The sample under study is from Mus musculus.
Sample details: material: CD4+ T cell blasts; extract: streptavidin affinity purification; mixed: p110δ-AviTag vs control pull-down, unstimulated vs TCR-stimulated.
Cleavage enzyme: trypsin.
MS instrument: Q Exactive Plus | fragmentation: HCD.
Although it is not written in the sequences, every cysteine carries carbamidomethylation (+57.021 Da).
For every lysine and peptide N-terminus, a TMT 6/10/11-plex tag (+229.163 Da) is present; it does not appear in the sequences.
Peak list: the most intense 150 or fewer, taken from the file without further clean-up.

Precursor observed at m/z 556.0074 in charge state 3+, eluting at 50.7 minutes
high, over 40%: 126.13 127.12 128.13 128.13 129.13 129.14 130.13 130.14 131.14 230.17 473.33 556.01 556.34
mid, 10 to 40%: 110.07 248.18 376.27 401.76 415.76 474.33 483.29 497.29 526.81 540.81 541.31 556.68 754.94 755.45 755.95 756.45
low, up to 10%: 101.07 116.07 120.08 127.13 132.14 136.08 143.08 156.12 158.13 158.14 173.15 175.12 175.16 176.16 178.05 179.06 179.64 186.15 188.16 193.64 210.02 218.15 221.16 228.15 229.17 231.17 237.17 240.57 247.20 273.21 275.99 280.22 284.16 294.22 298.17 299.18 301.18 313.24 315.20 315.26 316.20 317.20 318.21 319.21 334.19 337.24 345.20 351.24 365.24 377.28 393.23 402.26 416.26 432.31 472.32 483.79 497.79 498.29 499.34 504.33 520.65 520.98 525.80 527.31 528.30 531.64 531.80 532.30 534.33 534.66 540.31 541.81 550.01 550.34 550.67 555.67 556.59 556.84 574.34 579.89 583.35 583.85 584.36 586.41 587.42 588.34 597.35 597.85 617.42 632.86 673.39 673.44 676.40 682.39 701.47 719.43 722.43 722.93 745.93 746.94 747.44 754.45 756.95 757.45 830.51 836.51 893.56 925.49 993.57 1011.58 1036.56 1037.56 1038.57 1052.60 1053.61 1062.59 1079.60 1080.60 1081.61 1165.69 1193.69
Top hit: KNEYSIPK
Estimated confidence: 0.99
Also possible: none close
Elemental formula: C68[13C]12H131N14[15N]3O20; Precursor error: -4.0 ppm; Intensity explained: 73%; Bonds covered: 7 of 7; Protein: Serine/threonine-protein kinase PLK1 (Plk1, Q07832); Position in protein: 265-272
Peak identities: 376.27: y1, 473.33: y2, 237.17: y2++, 586.41: y3, 673.44: y4, 836.51: y5, 1079.60: y7, 587.42: b1, 294.22: b1++, 701.47: b2, 351.24: b2++, 830.51: b3, 415.76: b3++, 993.57: b4, 497.29: b4++, 1080.60: b5, 540.81: b5++, 1193.69: b6, 597.35: b6++, 1062.59: b5-H2O, 531.80: b5-H2O++, 588.34: b6-H2O++, 1052.60: a5, 1165.69: a6, 550.01: prec-H2O+++, 550.34: prec-NH3+++, 556.01: prec+++, 298.17: int(SIP), 136.08: immonium Y, 230.17: cleaved tag, 126.13: reporter ion, 127.12: reporter ion, 127.13: reporter ion, 128.13: reporter ion, 128.13: reporter ion, 129.13: reporter ion, 129.14: reporter ion, 130.13: reporter ion, 130.14: reporter ion, 131.14: reporter ion, 132.14: reporter ion isotope, 231.17: cleaved tag isotope, 377.28: y1 isotope, 416.26: b3++ isotope, 474.33: y2 isotope, 497.79: b4++ isotope, 498.29: b4++ 2nd isotope, 532.30: b5-H2O++ isotope, 541.31: b5++ isotope, 541.81: b5++ 2nd isotope, 550.67: prec-NH3+++ isotope, 556.34: prec+++ isotope, 556.68: prec+++ 2nd isotope, 597.85: b6++ isotope, 1053.61: a5 isotope, 1081.61: b5 isotope